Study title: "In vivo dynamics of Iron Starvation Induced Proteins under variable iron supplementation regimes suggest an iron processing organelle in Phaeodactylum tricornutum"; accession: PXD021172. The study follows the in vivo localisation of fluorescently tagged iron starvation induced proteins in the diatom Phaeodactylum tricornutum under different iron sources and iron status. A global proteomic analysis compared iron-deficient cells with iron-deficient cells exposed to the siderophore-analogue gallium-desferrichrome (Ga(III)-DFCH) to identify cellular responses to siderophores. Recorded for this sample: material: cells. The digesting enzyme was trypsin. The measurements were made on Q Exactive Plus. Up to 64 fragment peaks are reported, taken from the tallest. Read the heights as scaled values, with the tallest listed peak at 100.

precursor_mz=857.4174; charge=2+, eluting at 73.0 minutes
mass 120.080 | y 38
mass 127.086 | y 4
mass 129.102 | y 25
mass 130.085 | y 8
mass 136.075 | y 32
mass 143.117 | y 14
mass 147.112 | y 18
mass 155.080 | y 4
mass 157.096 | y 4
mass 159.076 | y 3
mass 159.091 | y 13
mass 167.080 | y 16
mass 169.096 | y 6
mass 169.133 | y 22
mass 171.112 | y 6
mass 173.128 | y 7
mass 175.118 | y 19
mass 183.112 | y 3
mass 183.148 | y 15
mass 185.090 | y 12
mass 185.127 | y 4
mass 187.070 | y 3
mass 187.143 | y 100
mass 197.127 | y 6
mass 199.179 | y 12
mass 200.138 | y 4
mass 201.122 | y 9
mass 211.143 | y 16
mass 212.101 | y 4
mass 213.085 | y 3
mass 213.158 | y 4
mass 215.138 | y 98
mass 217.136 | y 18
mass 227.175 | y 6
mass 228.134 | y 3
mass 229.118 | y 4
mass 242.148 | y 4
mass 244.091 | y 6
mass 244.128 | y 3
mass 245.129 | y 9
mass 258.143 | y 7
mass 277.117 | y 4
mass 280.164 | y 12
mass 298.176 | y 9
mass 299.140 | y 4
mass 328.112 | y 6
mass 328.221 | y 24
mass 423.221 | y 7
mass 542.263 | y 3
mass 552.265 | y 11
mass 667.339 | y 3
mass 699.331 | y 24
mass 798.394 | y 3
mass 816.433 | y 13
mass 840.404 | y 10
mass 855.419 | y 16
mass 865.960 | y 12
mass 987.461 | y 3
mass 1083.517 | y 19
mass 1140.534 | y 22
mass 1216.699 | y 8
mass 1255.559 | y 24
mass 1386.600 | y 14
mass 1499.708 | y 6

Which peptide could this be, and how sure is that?
TIIMN(+0.98)GPMGVFEFEK
ID confidence: 99%

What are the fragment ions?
{"a_2": 187.143, "b_2": 215.138, "Imm-F": 120.080, "y_1-H2O": 129.102, "b_3": 328.221, "y_5": 699.331, "y_11": 1255.559, "y_10": 1140.534, "y_9": 1083.517, "y_1": 147.112, "int(IM-CO)": 217.136, "y_7": 855.419, "y_12": 1386.600, "int(II-CO)": 199.179, "y_4": 552.265, "int(IM)": 245.129, "y_1-NH3": 130.085, "y_3": 423.221, "y_2-H2O": 258.143, "b_2-H2O": 197.127, "int(II)": 227.175, "int(GP)": 155.080, "int(GV)": 157.096, "int(FE)": 277.117, "int(GP-CO)": 127.086, "y_9++": 542.263, "y_6": 798.394}

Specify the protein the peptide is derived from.
Phosphoglycerate kinase (PGK1, Q9M7P7), residues 356 to 370.

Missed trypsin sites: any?
None.